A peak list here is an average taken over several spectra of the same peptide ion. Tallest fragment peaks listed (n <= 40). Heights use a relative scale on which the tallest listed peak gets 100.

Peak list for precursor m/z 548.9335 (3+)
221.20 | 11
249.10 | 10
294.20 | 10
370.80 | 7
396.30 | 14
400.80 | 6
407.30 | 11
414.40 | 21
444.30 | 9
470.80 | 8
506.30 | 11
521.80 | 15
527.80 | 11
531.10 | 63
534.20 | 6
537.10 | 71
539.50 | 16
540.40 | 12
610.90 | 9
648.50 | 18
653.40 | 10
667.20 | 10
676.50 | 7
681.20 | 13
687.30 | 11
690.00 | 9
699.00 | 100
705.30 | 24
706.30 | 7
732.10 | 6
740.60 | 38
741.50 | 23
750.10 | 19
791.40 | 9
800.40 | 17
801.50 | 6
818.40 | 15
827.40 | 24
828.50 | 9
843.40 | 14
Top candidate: TFTPEEISSM[Oxidation]VLM[Oxidation]K
Match probability: 0.99
Mods: oxidation on M10 and oxidation on M13
Molecular formula: C71H117N15O25S2
Calculated monoisotopic mass: 1643.7786 Da
Intensity explained: 60%
Ion assignments:
y12++: 699.00
y6 or b13-H2O++: 740.60
y7: 827.40
b6: 705.30
y7++: 414.40
b13++: 750.10
y11++: 648.50
b7-H2O: 800.40
b7: 818.40
y3: 407.30
y4: 506.30
a2: 221.20
b6-H2O: 687.30
y2: 294.20
y5: 653.40
b2: 249.10
b11-H2O++: 610.90
y12-H2O++: 690.00
b8-H2O++: 444.30
y7 iso1: 828.50
y8++: 470.80
b12++: 676.50
b6 iso1: 706.30
y6++: 370.80
b7-H2O iso1: 801.50
b7-H2O++: 400.80

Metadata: Taxon: Schizosaccharomyces pombe. Which fragmentation method? CID. Fragments were measured at unit resolution, so match them within 0.5 m/z.